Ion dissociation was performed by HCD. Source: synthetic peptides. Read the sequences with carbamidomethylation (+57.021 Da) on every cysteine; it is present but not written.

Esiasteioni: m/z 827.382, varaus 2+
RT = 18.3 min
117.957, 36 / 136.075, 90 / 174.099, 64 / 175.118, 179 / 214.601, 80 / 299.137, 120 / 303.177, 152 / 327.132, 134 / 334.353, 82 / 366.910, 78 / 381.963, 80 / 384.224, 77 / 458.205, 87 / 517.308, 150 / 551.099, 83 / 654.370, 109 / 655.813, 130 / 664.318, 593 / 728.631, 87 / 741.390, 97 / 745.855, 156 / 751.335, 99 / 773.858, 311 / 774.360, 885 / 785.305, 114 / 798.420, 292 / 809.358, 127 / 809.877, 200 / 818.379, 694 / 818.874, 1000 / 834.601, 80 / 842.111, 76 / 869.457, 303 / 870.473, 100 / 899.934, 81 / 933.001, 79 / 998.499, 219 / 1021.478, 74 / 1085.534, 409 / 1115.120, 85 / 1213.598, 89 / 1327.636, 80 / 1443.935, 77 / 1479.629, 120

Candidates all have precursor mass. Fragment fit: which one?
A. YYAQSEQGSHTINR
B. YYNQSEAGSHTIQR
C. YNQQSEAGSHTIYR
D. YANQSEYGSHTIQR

YYNQSEAGSHTIQR, labeled B. A count of matched b and y ions gives 6 for A, 16 for B, 3 for C and 8 for D.

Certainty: 99%
Fragment ions: 136.075 [imm. Y]; 175.118 [y1]; 299.137 [a2]; 303.177 [y2]; 327.132 [b2]; 517.308 [y4]; 654.370 [y5]; 655.813 [y12-17^2+]; 664.318 [y12^2+]; 741.390 [y6]; 745.855 [y13^2+]; 785.305 [b6]; 798.420 [y7]; 818.379 [p-18^2+]; 818.874 [p-17^2+]; 869.457 [y8]; 998.499 [y9]; 1085.534 [y10]; 1213.598 [y11]; 1327.636 [y12]; 1479.629 [b13]